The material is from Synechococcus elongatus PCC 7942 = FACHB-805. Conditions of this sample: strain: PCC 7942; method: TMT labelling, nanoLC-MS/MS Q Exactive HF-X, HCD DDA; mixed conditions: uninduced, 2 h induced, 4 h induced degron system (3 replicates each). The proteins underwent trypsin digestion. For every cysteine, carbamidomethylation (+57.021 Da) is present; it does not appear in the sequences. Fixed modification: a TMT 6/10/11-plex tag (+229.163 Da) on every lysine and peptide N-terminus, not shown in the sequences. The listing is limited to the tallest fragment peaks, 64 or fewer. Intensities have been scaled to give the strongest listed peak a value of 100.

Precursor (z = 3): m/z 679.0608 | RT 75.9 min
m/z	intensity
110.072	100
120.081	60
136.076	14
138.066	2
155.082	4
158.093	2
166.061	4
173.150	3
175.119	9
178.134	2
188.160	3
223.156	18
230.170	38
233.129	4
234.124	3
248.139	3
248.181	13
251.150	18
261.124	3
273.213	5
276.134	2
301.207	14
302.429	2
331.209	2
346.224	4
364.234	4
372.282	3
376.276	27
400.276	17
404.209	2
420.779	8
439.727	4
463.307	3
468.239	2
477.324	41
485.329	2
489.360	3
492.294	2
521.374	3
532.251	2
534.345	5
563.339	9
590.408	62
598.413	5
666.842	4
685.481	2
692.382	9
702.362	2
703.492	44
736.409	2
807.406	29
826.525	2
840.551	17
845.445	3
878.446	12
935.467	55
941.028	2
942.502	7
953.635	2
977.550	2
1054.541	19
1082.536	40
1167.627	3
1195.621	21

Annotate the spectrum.
y1 376.276
y2 477.324
y3 590.408
y4 703.492
y5 840.551
y5^2 420.779
y6 953.635
b1 301.207
b2 400.276
b3 563.339
b4 692.382
b5 807.406
b6 878.446
b7 935.467
b8 1082.536
b9 1195.621
b10^2 666.842
y4-H2O 685.481
a1 273.213
a2 372.282
a8 1054.541
a9 1167.627
internal-IH-CO 223.156
internal-IH 251.150
internal-AGF 276.134
internal-IHL 364.234
imm H 110.072
imm F 120.081
imm Y 136.076
tag ion 230.170

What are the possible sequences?
AVYEDAGFIHLLTK
Match probability: 99%
Probably mixed in: VGVLVEVNCETDFVAR [z=3] - y1 175.119, b3 485.329, y4 492.294, b4 598.413, b6 826.525